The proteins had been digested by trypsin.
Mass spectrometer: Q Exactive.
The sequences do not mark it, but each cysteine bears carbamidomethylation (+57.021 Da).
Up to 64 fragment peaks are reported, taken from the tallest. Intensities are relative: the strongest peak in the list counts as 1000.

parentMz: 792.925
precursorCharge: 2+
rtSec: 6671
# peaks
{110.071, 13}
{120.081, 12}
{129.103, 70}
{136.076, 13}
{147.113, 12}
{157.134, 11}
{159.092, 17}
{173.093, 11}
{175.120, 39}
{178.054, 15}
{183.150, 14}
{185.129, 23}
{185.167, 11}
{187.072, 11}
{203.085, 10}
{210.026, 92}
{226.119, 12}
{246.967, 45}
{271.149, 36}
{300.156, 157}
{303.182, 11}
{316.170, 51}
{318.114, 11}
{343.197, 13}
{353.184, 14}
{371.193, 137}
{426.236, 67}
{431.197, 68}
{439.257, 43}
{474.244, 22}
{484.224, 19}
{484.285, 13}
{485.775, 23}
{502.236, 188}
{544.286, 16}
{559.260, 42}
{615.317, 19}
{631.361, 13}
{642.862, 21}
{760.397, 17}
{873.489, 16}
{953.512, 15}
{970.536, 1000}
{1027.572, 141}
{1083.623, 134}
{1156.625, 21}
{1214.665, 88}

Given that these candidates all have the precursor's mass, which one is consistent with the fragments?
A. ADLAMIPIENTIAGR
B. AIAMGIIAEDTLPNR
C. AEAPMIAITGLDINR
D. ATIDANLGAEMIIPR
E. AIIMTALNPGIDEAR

Option A: ADLAMIPIENTIAGR.

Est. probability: 98%
Peak identities: y1 at 175.120, y3 at 303.182, y6 at 631.361, y7 at 760.397, y8 at 873.489, y9 at 970.536, y9 2+ at 485.775, y10 at 1083.623, y11 at 1214.665, b2 at 187.072, b3 at 300.156, b4 at 371.193, b5 at 502.236, b6 at 615.317, y9-NH3 at 953.512, b4-H2O at 353.184, b5-H2O at 484.224, a4 at 343.197, a5 at 474.244, int(LA-CO) at 157.134, int(LA) at 185.129, int(AM) at 203.085, int(LAM) at 316.170, int(DLAM) at 431.197